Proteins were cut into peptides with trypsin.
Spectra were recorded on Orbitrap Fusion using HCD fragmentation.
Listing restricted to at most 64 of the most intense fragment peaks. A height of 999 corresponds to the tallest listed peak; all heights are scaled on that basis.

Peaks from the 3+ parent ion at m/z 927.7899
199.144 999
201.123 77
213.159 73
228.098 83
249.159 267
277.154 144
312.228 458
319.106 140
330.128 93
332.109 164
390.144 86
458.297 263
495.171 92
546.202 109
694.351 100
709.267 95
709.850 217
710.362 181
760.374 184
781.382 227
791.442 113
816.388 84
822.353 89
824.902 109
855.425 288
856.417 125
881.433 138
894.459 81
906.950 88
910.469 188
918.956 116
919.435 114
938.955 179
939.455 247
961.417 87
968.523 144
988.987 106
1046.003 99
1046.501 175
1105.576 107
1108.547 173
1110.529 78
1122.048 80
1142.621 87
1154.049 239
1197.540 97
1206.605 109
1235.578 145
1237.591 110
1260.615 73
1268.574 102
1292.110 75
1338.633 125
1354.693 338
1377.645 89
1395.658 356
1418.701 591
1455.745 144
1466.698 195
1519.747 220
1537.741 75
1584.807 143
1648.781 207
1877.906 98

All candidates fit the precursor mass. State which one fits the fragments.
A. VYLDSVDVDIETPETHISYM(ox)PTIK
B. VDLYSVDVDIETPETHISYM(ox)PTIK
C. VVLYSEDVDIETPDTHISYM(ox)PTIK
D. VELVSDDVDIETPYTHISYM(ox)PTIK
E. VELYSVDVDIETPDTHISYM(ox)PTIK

The answer is C, VVLYSEDVDIETPDTHISYM(ox)PTIK. The b and y ion matches total 5 for A, 5 for B, 20 for C, 5 for D and 14 for E.

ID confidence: near certain
Peak annotations: b2 199.144, int IS 201.123, int VL 213.159, int LY-CO 249.159, int LY 277.154, b3 312.228, int DVD 330.128, int SED 332.109, y4 458.297, int YSED 495.171, y12(2+) 709.850, y13(2+) 760.374, y14-NH3(2+) 816.388, y14(2+) 824.902, y7 855.425, y15(2+) 881.433, y16-CH4SO(2+) 906.950, y16(2+) 938.955, y16(2+) M+1 939.455, y8 968.523, y18(2+) 1046.003, y18(2+) M+1 1046.501, y9 1105.576, y19(2+) 1110.529, y10-CH4SO 1142.621, y20(2+) 1154.049, y10 1206.605, y21(2+) 1235.578, y22(2+) 1292.110, y12-CH4SO 1354.693, y12 1418.701, y13-CH4SO 1455.745, y13 1519.747, y14 1648.781